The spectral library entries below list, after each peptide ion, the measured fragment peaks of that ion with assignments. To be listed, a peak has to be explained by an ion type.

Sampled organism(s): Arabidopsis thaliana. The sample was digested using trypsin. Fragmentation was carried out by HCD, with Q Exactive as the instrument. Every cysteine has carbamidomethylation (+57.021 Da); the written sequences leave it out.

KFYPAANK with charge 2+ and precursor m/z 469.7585
120.081 <7> (imm F)
129.102 <100> (y1-H2O)
130.086 <11> (y1-NH3)
136.076 <7> (imm Y)
147.112 <18> (y1)
240.135 <7> (int(PAA))
258.160 <3> (b2-H2O)
259.143 <7> (b2-NH3)
261.155 <9> (y2)
276.171 <3> (b2)
304.161 <6> (b5²⁺)
332.195 <7> (y3)
354.176 <6> (int(PAAN))
421.223 <5> (b3-H2O)
422.208 <5> (b3-NH3)
439.235 <6> (b3)
461.246 <6> (precursor-NH3²⁺)
461.752 <6> (precursor-NH3²⁺ isotope)
483.258 <5> (y5-NH3)
500.282 <39> (y5)
663.345 <24> (y6)
678.356 <4> (b6)
793.390 <3> (y7-NH3)
810.414 <16> (y7)
Reliability: 99%

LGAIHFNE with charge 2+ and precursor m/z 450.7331
120.081 <100> (imm F)
130.049 <9> (y1-H2O)
143.118 <33> (a2)
148.060 <17> (y1)
171.112 <45> (b2)
242.150 <9> (b3)
245.076 <81> (y2-NH3)
546.229 <37> (y4)
659.313 <11> (y5)
730.347 <11> (y6)
770.344 <25> (y7-NH3)
787.371 <60> (y7)
Reliability: 98%